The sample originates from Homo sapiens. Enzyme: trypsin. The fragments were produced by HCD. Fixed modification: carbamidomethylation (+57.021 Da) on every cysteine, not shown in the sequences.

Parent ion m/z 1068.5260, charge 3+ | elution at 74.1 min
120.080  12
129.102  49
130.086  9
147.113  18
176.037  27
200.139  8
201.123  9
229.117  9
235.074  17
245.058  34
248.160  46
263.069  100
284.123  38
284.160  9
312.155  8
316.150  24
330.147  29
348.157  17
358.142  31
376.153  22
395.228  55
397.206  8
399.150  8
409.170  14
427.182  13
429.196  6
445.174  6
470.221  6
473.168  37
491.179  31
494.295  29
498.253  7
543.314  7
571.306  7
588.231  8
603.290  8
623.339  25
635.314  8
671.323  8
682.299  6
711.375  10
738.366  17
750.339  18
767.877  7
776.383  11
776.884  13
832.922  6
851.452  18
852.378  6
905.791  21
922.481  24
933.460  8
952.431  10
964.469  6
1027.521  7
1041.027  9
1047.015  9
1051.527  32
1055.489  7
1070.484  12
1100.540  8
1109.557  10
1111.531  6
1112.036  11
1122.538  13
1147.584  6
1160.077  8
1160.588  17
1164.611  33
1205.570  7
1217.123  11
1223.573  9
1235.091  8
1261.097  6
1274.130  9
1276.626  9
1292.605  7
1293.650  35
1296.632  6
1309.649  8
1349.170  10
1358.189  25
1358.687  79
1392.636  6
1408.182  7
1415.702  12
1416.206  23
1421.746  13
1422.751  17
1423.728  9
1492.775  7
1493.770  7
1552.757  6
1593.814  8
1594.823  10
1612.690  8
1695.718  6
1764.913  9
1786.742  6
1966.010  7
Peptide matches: {"[Acetyl]-MSLDPADLTHDTTGLTAKELEALDEVFTK": "99%"}
Formula: C139H223N33O51S
Calculated monoisotopic mass: 3202.5591 Da
Precursor mass error: -0.9 ppm
Share of listed intensity explained: 52%
Backbone bonds with an ion: 22 of 28
Protein match: Neudesin (NENF, Q9UMX5)
Location: 103-131
Taxon: Homo sapiens
Order not shown by the fragments: M1-L3, D7-L8, T12-L15
Interpreted peaks: y1 147.113; y2 248.160; y3 395.228; y4 494.295; y5 623.339; y6 738.366; y7 851.452; y8 922.481; y9 1051.527; y10 1164.611; y11 1293.650; y12 1421.746; y12^2 711.375; y13 1492.775; y14 1593.814; y18 1966.010; y19^2 1041.027; y20^2 1109.557; y21^2 1160.077; y23^2 1274.130; y24^2 1309.649; y25^2 1358.189; y26^2 1415.702; y1-H2O 129.102; y1-NH3 130.086; y10-NH3 1147.584; y11-NH3 1276.626; y20-H2O^2 1100.540; y25-H2O^2 1349.170; internal DPA 284.123; internal SLD 316.150; internal LDPA 397.206; internal DPAD 399.150; internal EALD 429.196; internal PADLT 498.253; internal PADLTH 635.314; immonium F 120.080; y21^2 iso1 1160.588; y25^2 iso1 1358.687; y26^2 iso1 1416.206; y12 iso1 1422.751; y13 iso1 1493.770; y14 iso1 1594.823